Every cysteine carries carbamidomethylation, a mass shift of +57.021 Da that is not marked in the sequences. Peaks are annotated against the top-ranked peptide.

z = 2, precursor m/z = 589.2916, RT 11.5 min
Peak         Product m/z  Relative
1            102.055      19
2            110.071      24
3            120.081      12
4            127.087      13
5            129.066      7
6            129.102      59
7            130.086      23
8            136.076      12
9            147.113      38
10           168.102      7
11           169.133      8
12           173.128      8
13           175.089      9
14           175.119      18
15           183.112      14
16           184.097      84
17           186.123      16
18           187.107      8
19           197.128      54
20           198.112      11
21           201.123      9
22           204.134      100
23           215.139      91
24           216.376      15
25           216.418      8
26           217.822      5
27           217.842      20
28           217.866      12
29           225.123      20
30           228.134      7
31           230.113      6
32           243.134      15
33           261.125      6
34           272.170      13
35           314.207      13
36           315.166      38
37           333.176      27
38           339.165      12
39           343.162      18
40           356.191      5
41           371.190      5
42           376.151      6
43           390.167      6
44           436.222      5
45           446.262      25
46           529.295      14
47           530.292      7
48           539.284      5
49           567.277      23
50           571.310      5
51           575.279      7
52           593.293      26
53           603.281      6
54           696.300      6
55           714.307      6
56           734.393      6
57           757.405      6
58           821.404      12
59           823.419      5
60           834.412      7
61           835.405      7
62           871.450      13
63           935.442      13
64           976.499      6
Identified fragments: y1 +K 147.113, y2 +G 204.134, y3 +E 333.176, y4 +L 446.262, y5 +M(ox) 593.293, y6 +K(succ) 821.404, y7 +N 935.442, b2 +EL 243.134, y1-H2O 129.102, y1-NH3 130.086, y2-H2O 186.123, y2-NH3 187.107, y3-H2O 315.166, y5-CH4SO 529.295, y5-H2O 575.279, y6-CH4SO 757.405, y7-CH4SO 871.450, b2-H2O 225.123, b3-H2O 339.165, b4-H2O 567.277, b5-H2O 714.307, a1 102.055, a2 215.139, internal LN 228.134, internal M(ox)L 261.125, internal NK(succ) 343.162, internal K(succ)M(ox) 376.151, internal M(ox)LE 390.167, internal LNK(succ)M(ox) 603.281
Top hit: ELNK(succ)M(ox)LEGK
Confidence: very strong
Mods: succinylation on K4 and oxidation on M5 | Chemical formula: C49H84N12O19S | Monoisotopic mass: 1176.5696 Da | Error: -0.8 ppm | Neutral mass: 1176.569 Da | Order taken from the database: E1-L2

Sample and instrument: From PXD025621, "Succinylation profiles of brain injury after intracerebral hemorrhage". Derived from Mus musculus. Recorded for this sample: strain: C57BL/6; material: brain tissue; treatment: sham (saline injection); time: 3 days after surgery; extract: succinyllysine-enriched peptides. Digestion of the proteins employed trypsin. MS2 spectra: HCD, acquired on Q Exactive HF.